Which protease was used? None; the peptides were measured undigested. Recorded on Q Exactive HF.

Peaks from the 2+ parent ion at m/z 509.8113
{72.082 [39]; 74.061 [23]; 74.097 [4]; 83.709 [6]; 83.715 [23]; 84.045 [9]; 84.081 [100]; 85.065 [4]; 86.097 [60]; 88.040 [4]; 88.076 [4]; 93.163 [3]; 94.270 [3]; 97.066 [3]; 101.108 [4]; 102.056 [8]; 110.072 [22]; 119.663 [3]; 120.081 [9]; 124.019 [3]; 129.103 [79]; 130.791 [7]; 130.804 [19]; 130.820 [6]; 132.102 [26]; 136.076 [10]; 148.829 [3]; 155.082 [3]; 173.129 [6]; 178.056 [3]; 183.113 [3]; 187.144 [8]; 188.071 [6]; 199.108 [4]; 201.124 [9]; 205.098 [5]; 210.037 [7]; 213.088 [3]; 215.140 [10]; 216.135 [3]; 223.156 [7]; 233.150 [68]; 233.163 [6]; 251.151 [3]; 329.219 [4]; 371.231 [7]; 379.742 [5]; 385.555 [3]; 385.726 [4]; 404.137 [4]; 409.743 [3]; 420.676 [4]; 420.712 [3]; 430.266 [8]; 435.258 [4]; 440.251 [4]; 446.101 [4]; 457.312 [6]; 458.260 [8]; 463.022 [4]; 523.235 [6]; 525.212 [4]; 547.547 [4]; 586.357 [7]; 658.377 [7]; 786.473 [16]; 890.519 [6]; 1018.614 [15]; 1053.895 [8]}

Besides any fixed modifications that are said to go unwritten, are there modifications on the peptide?
No.

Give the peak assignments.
[(132.102, "y(1) +L"), (233.150, "y(2) +T"), (890.519, "y(8)"), (216.135, "b(2) +KS"), (329.219, "b(3) +L"), (457.312, "b(4) +K"), (586.357, "b(5) +E"), (786.473, "b(7) +TV"), (215.140, "y(2)-18"), (199.108, "b(2)-17"), (435.258, "b(8)-18^2+"), (101.108, "a(1)"), (1018.614, "precursor"), (371.231, "int. LKE"), (458.260, "int. SLKE"), (72.082, "Imm-V"), (74.061, "Imm-T"), (84.045, "Imm-E-18"), (84.081, "Imm-K-17"), (86.097, "Imm-L/I"), (102.056, "Imm-E")]

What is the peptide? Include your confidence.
{"KSLKETVTL": "almost certain"}